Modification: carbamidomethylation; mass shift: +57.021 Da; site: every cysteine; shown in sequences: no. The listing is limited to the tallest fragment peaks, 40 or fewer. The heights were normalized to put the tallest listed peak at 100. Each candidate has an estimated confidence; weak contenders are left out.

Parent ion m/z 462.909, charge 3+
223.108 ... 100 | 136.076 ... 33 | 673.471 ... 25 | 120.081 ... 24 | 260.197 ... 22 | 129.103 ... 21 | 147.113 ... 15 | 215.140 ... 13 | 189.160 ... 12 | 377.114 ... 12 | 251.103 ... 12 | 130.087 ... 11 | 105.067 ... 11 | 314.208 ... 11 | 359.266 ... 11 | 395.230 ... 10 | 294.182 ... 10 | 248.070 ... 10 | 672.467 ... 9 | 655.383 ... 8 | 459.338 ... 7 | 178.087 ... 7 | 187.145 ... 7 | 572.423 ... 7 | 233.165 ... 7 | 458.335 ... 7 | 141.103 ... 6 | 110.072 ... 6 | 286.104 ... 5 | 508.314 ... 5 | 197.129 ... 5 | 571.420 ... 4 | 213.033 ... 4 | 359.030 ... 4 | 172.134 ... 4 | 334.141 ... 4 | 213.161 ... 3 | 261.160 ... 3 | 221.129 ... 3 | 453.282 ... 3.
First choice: SCEIK(+114.04)FLTFK (confidence 99%)
Elemental formula: C63H99N15O18S
From protein: Large ribosomal subunit protein mL39 (MRPL39, Q9NYK5)
Organism: Homo sapiens
Precursor neutral mass: 1385.705 Da
Fragment annotation: 120.081 imm F; 129.103 y(1)-H2O; 147.113 y(1); 377.114 b(3); 130.087 y(1)-NH3; 395.230 y(3); 294.182 y(2); 248.070 b(2); 655.383 y(5); 508.314 y(4)

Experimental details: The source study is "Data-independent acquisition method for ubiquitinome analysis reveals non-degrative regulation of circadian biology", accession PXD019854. The sample material stems from Homo sapiens. The sample: strain: U2OS; material: cells; treatment: MG132 (proteasome inhibitor); dose: 10 µM; time: 4 h; medium: DMEM with 10% fetal bovine serum; extract: diGly (K-ε-GG) antibody enrichment; fraction: pool P1. Digestion was done with trypsin. These are HCD spectra acquired on Q Exactive.